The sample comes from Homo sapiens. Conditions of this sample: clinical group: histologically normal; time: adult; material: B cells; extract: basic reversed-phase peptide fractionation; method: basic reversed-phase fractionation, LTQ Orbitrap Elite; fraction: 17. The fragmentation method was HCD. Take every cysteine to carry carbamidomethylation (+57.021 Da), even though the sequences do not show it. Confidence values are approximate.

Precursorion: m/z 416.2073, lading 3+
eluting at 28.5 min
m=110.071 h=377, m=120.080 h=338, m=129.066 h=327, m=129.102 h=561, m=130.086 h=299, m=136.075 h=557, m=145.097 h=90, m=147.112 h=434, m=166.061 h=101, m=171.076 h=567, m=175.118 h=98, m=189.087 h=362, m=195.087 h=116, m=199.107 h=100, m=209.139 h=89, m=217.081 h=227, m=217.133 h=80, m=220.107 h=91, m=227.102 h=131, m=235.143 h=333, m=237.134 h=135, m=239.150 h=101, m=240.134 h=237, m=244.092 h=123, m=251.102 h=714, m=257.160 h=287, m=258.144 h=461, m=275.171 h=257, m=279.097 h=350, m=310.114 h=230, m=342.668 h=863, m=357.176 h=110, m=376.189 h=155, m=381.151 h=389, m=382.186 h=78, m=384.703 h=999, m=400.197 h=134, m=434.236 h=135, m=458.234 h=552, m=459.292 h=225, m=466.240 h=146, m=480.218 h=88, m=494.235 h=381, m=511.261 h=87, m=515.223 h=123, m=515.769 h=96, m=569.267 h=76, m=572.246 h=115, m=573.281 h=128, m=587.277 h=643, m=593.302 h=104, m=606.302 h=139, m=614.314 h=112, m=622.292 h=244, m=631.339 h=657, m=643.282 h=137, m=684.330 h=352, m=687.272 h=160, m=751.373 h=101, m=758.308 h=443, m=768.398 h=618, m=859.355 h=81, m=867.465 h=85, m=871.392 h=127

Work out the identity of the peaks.
| m/z | ion |
|---|---|
| 147.112 | y1 |
| 275.171 | y2 |
| 459.292 | y4 |
| 631.339 | y6 |
| 768.398 | y7 |
| 384.703 | y7^2+ |
| 867.465 | y8 |
| 434.236 | y8^2+ |
| 515.769 | y9^2+ |
| 573.281 | y10^2+ |
| 217.081 | b2 |
| 859.355 | b8 |
| 129.102 | y1-H2O |
| 130.086 | y1-NH3 |
| 257.160 | y2-H2O |
| 258.144 | y2-NH3 |
| 614.314 | y6-NH3 |
| 751.373 | y7-NH3 |
| 376.189 | y7-NH3^2+ |
| 189.087 | a2 |
| 244.092 | int(GDA) |
| 310.114 | int(HGD) |
| 357.176 | int(GDAL) |
| 381.151 | int(HGDA) |
| 400.197 | int(YVH) |
| 515.223 | int(DYVH) |
| 110.071 | immonium H |
| 136.075 | immonium Y |

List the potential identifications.
TDYVHGDALQK, 99%

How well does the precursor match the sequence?
The computed m/z is 416.2069; the error is therefore +0.9 ppm.

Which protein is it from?
Succinate dehydrogenase [ubiquinone] cytochrome b small subunit, mitochondrial (SDHD, O14521), residues 112 to 122.

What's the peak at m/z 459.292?
At m/z 459.292: y4, corresponding to the last 4 residues (ALQK), charge 1+.